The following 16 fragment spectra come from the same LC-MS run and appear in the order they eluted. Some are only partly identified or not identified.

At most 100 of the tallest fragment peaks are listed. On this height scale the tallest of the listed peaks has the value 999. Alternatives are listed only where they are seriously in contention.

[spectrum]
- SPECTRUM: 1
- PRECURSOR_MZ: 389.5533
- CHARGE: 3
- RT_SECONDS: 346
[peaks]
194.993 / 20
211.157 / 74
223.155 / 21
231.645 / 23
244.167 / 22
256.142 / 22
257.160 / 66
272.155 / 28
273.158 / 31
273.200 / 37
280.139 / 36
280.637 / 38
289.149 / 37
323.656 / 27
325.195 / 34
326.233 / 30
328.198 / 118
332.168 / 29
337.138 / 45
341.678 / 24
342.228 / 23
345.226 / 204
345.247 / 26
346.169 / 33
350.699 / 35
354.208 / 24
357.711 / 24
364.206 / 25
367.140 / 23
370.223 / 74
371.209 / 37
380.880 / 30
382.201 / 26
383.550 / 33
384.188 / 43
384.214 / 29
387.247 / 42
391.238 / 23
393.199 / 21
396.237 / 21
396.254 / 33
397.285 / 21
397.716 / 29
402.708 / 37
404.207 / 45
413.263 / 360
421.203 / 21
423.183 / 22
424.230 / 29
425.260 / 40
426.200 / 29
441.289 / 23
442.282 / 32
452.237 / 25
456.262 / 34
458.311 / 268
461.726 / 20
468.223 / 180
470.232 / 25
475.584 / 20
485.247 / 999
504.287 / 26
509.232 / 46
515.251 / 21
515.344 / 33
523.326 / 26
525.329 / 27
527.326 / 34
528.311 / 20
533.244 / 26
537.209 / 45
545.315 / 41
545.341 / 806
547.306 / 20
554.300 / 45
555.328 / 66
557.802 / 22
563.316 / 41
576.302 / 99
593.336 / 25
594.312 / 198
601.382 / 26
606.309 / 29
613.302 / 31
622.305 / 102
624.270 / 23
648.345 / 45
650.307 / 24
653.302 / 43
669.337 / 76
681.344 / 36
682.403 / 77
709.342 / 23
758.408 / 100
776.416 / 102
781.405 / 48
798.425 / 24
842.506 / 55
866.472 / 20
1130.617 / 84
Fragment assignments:
  345.226 y3
  458.311 y4
  545.341 y5
  682.403 y6
  370.223 b3
  485.247 b4
  622.305 b5
  709.342 b6
  257.160 y2-NH3
  328.198 y3-NH3
  441.289 y4-NH3
  527.326 y5-H2O
  528.311 y5-NH3
  468.223 b4-NH3
  346.169 b6-H2O 2+
  402.708 b7-H2O 2+
  342.228 a3
  594.312 a5
  681.344 a6
  383.550 parent-H2O 3+
  367.140 NDH internal
Peptide: RVNDHSLAVR (confidence 99%)
Formula: C48H83N19O15
Theoretical neutral mass: 1165.6316 Da
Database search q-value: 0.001

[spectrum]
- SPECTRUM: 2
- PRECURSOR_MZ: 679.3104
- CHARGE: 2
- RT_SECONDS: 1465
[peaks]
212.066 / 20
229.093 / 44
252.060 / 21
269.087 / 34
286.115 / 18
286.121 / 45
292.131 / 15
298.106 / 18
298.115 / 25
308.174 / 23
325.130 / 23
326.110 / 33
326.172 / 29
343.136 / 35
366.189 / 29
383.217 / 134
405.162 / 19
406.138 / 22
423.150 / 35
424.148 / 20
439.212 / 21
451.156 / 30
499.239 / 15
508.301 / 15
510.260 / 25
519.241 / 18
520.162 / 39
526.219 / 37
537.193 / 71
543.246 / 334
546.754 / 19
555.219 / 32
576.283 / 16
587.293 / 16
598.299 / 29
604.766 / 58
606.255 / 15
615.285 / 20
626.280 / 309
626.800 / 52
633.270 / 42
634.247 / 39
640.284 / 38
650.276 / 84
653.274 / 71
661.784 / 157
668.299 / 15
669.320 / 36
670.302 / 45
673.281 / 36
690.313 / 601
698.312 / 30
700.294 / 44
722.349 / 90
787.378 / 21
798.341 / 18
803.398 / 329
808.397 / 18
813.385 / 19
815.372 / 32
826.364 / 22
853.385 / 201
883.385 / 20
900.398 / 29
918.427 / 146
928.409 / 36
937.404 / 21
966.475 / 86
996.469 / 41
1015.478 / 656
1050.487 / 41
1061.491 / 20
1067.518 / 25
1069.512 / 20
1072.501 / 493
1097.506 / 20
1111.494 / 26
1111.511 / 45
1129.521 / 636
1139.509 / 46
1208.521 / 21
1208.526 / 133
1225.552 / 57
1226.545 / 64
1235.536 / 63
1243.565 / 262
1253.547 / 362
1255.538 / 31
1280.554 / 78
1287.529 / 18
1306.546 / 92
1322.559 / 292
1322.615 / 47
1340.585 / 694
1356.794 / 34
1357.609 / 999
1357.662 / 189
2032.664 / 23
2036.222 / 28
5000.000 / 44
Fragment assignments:
  383.217 y3
  543.246 y4
  690.313 y5
  803.398 y6
  918.427 y7
  1015.478 y8
  1072.501 y9
  1129.521 y10
  1243.565 y11
  229.093 b2
  286.115 b3
  343.136 b4
  555.219 b6
  668.299 b7
  815.372 b8
  366.189 y3-NH3
  526.219 y4-NH3
  673.281 y5-NH3
  499.239 y8-H2O 2+
  1111.511 y10-H2O
  1225.552 y11-H2O
  1226.545 y11-NH3
  212.066 b2-NH3
  269.087 b3-NH3
  325.130 b4-H2O
  326.110 b4-NH3
  798.341 b8-NH3
  787.378 a8
  670.302 parent-H2O 2+
  1357.609 parent
  326.172 PDL internal
  633.270 PDLFC(+57.02) internal
Peptide: NNGGPDLFC(+57.02)HAR (confidence 99%)
Formula: C56H84N20O18S
Theoretical neutral mass: 1356.5993 Da
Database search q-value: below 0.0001

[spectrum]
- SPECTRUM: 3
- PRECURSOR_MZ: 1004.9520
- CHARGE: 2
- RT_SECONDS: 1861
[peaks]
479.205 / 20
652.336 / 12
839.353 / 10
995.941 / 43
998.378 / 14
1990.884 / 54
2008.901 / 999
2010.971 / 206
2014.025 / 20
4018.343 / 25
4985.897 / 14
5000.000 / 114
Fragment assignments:
  479.205 y4
  998.378 y8
  652.336 b6
  995.941 parent-H2O 2+
  2008.901 parent
Peptide: IHTGDKPYVC(+57.02)PFDGC(+57.02)SR (confidence 60%); or anything else (confidence 40%)

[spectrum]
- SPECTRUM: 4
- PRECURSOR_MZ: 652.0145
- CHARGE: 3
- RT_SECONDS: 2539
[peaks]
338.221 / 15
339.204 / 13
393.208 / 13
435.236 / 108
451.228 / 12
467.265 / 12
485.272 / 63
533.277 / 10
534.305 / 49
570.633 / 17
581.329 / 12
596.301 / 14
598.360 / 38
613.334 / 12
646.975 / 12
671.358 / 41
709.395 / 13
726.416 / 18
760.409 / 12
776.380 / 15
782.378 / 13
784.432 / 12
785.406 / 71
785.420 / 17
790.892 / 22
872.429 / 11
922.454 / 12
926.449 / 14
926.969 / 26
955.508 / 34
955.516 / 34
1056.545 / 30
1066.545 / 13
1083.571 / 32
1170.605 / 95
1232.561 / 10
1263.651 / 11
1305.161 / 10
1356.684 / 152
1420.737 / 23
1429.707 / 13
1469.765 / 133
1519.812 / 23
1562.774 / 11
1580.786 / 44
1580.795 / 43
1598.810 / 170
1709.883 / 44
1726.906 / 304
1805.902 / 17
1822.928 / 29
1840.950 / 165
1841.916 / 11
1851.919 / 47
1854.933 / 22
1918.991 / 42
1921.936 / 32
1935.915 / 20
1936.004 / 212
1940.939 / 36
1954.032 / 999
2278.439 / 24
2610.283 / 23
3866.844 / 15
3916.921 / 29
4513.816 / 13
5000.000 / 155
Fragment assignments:
  435.236 y3
  534.305 y4
  671.358 y5
  785.406 y6
  393.208 y6 2+
  955.508 y8
  1083.571 y9
  1170.605 y10
  1356.684 y11
  1469.765 y12
  1598.810 y13
  1726.906 y14
  1840.950 y15
  485.272 b4
  598.360 b5
  784.432 b6
  1056.545 b9
  1420.737 b12
  1519.812 b13
  760.409 b13 2+
  1066.545 y9-NH3
  1580.795 y13-H2O
  1709.883 y14-NH3
  1822.928 y15-H2O
  338.221 b3-H2O
  339.204 b3-NH3
  467.265 b4-H2O
  581.329 b5-NH3
  1954.032 parent
Peptide: LNKEIWSQGINHVPYR (confidence 99%)
Formula: C89H136N26O24
Theoretical neutral mass: 1953.0221 Da
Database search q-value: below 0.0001

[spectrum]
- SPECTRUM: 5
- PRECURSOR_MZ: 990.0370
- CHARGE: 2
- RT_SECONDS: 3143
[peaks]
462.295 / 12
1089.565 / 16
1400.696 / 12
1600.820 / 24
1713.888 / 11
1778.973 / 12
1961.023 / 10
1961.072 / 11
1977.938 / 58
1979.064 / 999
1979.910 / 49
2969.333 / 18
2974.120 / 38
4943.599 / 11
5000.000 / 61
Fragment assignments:
  462.295 y4
  1778.973 y16
  1089.565 b10
  1400.696 b13-H2O
  1600.820 b15-H2O
  1713.888 b16-H2O
  1979.064 parent
Peptide: SIQLGSRPSYPMTVTITK (confidence 60%); or anything else (confidence 40%)

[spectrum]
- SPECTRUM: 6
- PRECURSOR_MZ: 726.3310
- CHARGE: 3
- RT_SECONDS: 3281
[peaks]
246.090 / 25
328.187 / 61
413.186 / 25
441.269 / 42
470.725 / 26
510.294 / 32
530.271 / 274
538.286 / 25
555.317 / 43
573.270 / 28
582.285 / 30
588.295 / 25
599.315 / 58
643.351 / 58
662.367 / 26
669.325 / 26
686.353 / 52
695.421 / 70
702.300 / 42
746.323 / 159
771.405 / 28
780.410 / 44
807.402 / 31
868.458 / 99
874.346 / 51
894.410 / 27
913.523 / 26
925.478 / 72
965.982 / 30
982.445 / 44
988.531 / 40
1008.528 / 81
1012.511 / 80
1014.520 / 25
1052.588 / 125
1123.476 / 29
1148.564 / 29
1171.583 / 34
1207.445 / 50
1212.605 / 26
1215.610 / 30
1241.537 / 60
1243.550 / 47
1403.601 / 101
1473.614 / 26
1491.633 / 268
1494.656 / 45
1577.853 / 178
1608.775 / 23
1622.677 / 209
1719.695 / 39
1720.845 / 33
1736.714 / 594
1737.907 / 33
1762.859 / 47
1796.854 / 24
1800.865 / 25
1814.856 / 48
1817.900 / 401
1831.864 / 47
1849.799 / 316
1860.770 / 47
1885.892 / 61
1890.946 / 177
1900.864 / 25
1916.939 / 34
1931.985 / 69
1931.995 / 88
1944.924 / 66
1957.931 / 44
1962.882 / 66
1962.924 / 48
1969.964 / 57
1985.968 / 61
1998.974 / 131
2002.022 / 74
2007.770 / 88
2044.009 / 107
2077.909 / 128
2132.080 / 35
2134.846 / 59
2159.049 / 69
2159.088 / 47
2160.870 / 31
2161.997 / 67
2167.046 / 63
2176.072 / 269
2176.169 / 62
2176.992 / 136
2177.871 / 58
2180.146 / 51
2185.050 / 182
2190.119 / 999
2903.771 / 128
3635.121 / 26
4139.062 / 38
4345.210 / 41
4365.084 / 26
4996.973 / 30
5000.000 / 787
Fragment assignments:
  530.271 y5
  643.351 y6
  780.410 y7
  470.725 y8 2+
  1241.537 y11
  1491.633 y13
  746.323 y13 2+
  1622.677 y14
  1736.714 y15
  1849.799 y16
  1962.882 y17
  2077.909 y18
  328.187 b3
  441.269 b4
  555.317 b5
  686.353 b6
  1473.614 y13-H2O
  1719.695 y15-NH3
  538.286 b5-NH3
  669.325 b6-NH3
Peptide: VDIINMSYGEDC(+57.02)HIPNSGR (confidence 99%)
Formula: C90H141N27O32S2
Theoretical neutral mass: 2175.9677 Da
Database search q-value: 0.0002

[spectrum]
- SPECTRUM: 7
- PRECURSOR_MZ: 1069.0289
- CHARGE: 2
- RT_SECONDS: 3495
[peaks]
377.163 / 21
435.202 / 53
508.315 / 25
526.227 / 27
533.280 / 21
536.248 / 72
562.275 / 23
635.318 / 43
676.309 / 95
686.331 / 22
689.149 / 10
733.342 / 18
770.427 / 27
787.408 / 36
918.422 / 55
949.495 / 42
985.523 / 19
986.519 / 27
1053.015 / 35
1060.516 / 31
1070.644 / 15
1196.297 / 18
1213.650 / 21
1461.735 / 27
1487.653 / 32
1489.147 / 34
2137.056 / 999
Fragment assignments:
  435.202 y3
  536.248 y4
  635.318 y5
  986.519 y8
  1213.650 y11
  1461.735 y13
  949.495 y17 2+
  377.163 b3
  676.309 b6
  686.331 b13-H2O 2+
  1060.516 parent-NH3 2+
  2137.056 parent
Peptide: (-17.03)-QQHAIDTFGIGTHLVTC(+57.02)QK (confidence 90%)
Formula: C93H145N27O29S
Theoretical neutral mass: 2136.0422 Da
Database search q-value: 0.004

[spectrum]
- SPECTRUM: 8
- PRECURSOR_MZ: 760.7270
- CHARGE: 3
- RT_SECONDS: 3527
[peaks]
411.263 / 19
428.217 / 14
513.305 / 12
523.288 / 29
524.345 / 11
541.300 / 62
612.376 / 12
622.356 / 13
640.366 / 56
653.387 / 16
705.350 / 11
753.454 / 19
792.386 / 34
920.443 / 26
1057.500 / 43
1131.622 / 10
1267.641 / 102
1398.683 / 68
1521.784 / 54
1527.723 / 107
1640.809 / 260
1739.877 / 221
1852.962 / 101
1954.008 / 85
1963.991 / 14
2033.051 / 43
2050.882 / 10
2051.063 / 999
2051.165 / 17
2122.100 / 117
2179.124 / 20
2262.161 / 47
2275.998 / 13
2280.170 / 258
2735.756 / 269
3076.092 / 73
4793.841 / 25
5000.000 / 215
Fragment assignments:
  1057.500 y9
  1267.641 y11
  1398.683 y12
  1527.723 y13
  1640.809 y14
  1739.877 y15
  1852.962 y16
  1954.008 y17
  2051.063 y18
  2122.100 y19
  2179.124 y20
  428.217 b5
  541.300 b6
  640.366 b7
  753.454 b8
  2033.051 y18-H2O
  523.288 b6-H2O
  622.356 b7-H2O
  513.305 a6
  612.376 a7
  2280.170 parent
  411.263 PTLV internal
  524.345 PTLVI internal
  653.387 PTLVIE internal
Peptide: TGAPTLVIEMPIH(+15.99)QSSAEVQR (confidence 85%); or TGAPTLVIEM(+15.99)PIHQSSAEVQR (confidence 15%)
Same sequence; the site is what is uncertain.
Formula: C97H162N28O33S
Theoretical neutral mass: 2279.1580 Da

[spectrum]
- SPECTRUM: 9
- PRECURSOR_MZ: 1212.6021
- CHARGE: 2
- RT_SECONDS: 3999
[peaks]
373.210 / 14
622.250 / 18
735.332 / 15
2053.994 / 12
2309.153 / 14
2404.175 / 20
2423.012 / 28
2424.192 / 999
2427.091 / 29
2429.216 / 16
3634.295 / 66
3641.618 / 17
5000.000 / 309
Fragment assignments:
  373.210 y3
  622.250 b5
  735.332 b6
  2424.192 parent
Peptide: SYNQELPEEVHEQLEILPEK (confidence 60%); or anything else (confidence 40%)

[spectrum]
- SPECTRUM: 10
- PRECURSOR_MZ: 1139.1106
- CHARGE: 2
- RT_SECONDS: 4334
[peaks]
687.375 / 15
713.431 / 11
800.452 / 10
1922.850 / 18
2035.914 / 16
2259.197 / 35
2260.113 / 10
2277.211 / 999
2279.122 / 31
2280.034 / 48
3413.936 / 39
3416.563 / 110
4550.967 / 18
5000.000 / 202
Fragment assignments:
  713.431 y7
  687.375 b6
  800.452 b7
  2277.211 parent
Peptide: KQTSELLEAYSNSIGLGTLPR (confidence 60%); or anything else (confidence 40%)

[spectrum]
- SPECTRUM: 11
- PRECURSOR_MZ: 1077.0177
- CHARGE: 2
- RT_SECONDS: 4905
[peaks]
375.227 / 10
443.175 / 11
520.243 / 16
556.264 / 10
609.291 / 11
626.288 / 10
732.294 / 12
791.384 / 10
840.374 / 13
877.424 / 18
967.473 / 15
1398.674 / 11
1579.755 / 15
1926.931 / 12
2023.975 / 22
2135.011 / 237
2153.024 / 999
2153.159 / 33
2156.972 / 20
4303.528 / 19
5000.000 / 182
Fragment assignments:
  375.227 y3
  967.473 y8
  1398.674 y11
  1926.931 y16
  2023.975 y17
  556.264 b5
  840.374 b14 2+
  1579.755 y13-H2O
  609.291 b6-H2O
  2153.024 parent
Peptide: EPETVAQFFHSYQDVLDK (confidence 90%)
Formula: C98H141N23O32
Theoretical neutral mass: 2152.0113 Da
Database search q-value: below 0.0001

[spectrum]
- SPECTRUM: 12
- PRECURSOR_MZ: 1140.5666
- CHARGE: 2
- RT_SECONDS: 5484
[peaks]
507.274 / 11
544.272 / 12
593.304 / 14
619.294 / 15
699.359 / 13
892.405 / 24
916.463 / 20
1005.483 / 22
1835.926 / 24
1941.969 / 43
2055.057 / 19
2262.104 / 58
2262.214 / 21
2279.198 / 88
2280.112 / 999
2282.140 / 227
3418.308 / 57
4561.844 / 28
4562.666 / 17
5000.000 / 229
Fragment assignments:
  619.294 y5
  892.405 y7
  1005.483 y8
  699.359 b6
  2280.112 parent
Peptide: NVLKDEFANMLISWDIDEK (confidence 60%); or anything else (confidence 40%)

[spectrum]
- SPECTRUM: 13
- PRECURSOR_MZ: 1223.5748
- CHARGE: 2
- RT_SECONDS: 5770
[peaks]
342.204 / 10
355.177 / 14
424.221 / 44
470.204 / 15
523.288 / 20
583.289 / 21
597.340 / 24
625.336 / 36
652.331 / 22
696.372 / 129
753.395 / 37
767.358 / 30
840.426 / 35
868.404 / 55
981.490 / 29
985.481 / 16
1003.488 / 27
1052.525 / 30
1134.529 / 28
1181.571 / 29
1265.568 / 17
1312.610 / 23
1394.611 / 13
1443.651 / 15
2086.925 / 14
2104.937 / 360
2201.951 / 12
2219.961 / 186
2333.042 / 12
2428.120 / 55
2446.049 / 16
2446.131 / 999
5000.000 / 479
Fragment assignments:
  424.221 y3
  523.288 y4
  652.331 y5
  767.358 y6
  868.404 y7
  981.490 y8
  1052.525 y9
  1181.571 y10
  1312.610 y11
  1443.651 y12
  2104.937 y18
  2219.961 y19
  2333.042 y20
  342.204 b3
  625.336 b5
  696.372 b6
  753.395 b7
  840.426 b8
  1003.488 b9
  1134.529 b10
  1265.568 b11
  1394.611 b12
  2086.925 y18-H2O
  2201.951 y19-H2O
  985.481 b9-H2O
  597.340 a5
  2446.131 parent
  355.177 PWA internal
  470.204 DPWA internal
Peptide: IIDPWAGSYMMEALTDEVYNK (confidence 99%)
Formula: C110H164N24O35S2
Theoretical neutral mass: 2445.1232 Da
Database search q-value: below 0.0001

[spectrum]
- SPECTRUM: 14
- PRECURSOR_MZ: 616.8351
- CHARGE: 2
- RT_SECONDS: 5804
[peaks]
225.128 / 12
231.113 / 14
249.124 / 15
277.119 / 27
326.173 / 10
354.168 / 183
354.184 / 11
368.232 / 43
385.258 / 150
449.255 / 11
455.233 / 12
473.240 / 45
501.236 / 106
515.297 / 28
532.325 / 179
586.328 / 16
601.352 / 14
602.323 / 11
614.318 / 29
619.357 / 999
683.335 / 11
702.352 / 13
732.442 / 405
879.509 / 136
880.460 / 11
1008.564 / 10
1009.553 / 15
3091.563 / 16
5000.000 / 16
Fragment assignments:
  385.258 y3
  532.325 y4
  619.357 y5
  732.442 y6
  879.509 y7
  1008.564 y8
  225.128 b2
  354.168 b3
  501.236 b4
  614.318 b5
  368.232 y3-NH3
  515.297 y4-NH3
  601.352 y5-H2O
  602.323 y5-NH3
  683.335 b6-H2O
  326.173 a3
  473.240 a4
  586.328 a5
  249.124 EF-CO internal
  277.119 EF internal
Peptide: (-17.03)-QLEFISFPIR (confidence 99%)
Formula: C60H89N13O15
Theoretical neutral mass: 1231.6601 Da
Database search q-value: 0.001

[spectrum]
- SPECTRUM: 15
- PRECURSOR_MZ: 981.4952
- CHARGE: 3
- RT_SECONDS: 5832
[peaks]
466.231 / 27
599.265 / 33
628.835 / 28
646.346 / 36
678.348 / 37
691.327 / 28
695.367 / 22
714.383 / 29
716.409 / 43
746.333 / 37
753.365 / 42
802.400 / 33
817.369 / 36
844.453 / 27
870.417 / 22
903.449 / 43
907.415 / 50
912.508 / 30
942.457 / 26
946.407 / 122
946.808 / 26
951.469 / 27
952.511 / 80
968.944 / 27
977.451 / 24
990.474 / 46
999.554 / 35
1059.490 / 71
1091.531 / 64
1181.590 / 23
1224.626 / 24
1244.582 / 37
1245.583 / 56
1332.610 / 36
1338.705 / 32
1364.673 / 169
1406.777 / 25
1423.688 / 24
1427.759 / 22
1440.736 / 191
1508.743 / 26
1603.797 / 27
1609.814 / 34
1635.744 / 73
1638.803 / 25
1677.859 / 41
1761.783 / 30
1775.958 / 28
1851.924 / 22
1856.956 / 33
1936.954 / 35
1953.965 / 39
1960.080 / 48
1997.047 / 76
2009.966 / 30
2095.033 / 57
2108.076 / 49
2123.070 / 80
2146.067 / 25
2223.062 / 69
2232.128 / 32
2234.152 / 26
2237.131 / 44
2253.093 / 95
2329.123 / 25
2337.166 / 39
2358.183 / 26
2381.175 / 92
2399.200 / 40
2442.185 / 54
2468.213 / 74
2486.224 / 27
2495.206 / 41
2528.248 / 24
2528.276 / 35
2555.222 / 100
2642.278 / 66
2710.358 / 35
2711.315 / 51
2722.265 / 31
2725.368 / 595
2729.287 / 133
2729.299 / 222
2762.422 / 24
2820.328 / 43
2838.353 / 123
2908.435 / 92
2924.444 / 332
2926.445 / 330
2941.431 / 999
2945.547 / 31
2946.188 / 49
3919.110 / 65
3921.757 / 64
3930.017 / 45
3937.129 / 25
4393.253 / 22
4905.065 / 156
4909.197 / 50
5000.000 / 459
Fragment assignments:
  599.265 y4
  746.333 y5
  817.369 y6
  946.407 y7
  1059.490 y8
  1245.583 y9
  1332.610 y10
  1761.783 y15
  1091.531 y19 2+
  2329.123 y20
  2442.185 y21
  2642.278 y23
  1997.047 b19
  753.365 y6-CH4SO
  2108.076 b20-H2O
Peptide: QTASLIFLHGLGDVGTSWLEAFNM(+15.99)YR (confidence 90%)
Formula: C134H200N34O39S
Theoretical neutral mass: 2941.4433 Da
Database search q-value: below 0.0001

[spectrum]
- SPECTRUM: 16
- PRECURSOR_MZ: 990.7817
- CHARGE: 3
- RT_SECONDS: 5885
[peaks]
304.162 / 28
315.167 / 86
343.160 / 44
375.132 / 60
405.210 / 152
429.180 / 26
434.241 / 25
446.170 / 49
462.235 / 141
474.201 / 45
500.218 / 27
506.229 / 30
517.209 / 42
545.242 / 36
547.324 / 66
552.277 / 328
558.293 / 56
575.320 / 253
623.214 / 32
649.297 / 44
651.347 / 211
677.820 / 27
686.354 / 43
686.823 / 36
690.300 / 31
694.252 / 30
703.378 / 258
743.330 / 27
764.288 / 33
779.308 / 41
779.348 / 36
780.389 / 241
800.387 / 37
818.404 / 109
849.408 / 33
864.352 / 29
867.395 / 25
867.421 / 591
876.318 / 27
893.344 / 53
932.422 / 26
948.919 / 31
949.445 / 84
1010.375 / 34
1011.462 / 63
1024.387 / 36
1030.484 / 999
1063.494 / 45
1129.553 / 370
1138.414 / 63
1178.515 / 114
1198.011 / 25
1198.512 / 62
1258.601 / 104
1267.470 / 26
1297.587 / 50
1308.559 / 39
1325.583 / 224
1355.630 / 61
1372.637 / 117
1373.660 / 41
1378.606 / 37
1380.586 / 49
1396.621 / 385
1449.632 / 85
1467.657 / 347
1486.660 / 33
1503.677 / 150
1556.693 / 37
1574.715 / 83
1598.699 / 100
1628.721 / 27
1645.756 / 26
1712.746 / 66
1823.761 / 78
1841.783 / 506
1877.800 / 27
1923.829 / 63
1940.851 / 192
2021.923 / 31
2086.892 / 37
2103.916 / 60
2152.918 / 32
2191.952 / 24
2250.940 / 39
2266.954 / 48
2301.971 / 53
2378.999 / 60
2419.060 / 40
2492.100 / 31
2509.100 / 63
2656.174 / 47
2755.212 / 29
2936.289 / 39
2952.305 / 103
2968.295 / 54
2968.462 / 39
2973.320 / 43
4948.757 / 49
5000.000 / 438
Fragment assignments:
  651.347 y5
  780.389 y6
  867.421 y7
  1030.484 y8
  1129.553 y9
  1258.601 y10
  1372.637 y11
  686.823 y11 2+
  1503.677 y12
  1574.715 y13
  1645.756 y14
  2152.918 y18
  1198.512 y20 2+
  2509.100 y21
  2656.174 y22
  315.167 b3
  462.235 b4
  575.320 b5
  703.378 b6
  818.404 b7
  949.445 b8
  1063.494 b9
  1178.515 b10
  1325.583 b11
  1396.621 b12
  1467.657 b13
  1598.699 b14
  1712.746 b15
  1841.783 b16
  1940.851 b17
  2103.916 b18
  849.408 y7-H2O
  677.820 y11-H2O 2+
  1486.660 y12-NH3
  1556.693 y13-H2O
  779.348 y13-NH3 2+
  1628.721 y14-NH3
  2250.940 y19-NH3
  2378.999 y20-NH3
  558.293 b5-NH3
  686.354 b6-NH3
  800.387 b7-H2O
  932.422 b8-NH3
  1308.559 b11-NH3
  1378.606 b12-H2O
  1823.761 b16-H2O
  1923.829 b17-NH3
  2086.892 b18-NH3
  2301.971 b20-H2O
  434.241 a4
  547.324 a5
  1297.587 a11
  343.160 NEV internal
  375.132 QDM internal
  446.170 AMNE internal
  474.201 MNEV internal
  506.229 NEVY internal
Peptide: TNVFLQDMNDFAAMNEVYSEIFTDR (confidence 99%)
Formula: C130H192N32O44S2
Theoretical neutral mass: 2969.3212 Da
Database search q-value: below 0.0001

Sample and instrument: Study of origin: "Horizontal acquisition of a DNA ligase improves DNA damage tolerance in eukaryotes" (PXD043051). The sample was sourced from Adineta vaga. Soluble protein extraction by Dounce lysis, dialysis, FASP tryptic digestion, nanoUHPLC (C18 25 cm) on timsTOF Pro (Bruker) nanoLC-MS/MS. Sample details: material: whole animal soluble protein extract. For digestion, trypsin was used. Instrument for these spectra: timsTOF Pro.